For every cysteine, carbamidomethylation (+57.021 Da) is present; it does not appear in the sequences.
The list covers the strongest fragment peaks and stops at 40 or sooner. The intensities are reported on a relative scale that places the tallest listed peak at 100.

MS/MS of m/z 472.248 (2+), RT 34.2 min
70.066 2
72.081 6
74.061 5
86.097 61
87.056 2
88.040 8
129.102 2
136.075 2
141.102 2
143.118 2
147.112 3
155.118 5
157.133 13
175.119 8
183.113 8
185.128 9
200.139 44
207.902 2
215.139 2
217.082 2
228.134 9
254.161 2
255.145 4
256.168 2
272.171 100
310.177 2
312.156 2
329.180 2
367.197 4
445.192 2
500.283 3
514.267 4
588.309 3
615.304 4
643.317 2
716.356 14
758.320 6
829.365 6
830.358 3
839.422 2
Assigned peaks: 175.119 y1, 272.171 y2, 500.283 y4, 615.304 y5, 716.356 y6, 228.134 b2, 329.180 b3, 254.161 y2-H2O, 255.145 y2-NH3, 312.156 b3-NH3, 87.056 a1, 200.139 a2, 215.139 internal LT, 217.082 internal TD, 445.192 internal TDLD, 70.066 immonium P, 74.061 immonium T, 86.097 immonium L/I, 88.040 immonium D
ID: NLTDLDPR
Probability correct: 0.99
Alternatives: none found
Formula: C39H66N12O15 | Monoisotopic mass: 942.4771 Da | Bonds covered: 5 of 7 | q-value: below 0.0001 | Source protein: 3-oxoacyl-(Acyl carrier protein) synthase II (RAM_10670, A0A9R0NTZ9) | Location: 371-378 | Observed mass: 942.481 Da | Stretches of unproven order: N1-L2, L5-D6

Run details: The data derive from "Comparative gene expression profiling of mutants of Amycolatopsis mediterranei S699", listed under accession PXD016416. The sample derives from Amycolatopsis mediterranei S699. Protein digestion was performed with trypsin. These spectra were measured on Q Exactive.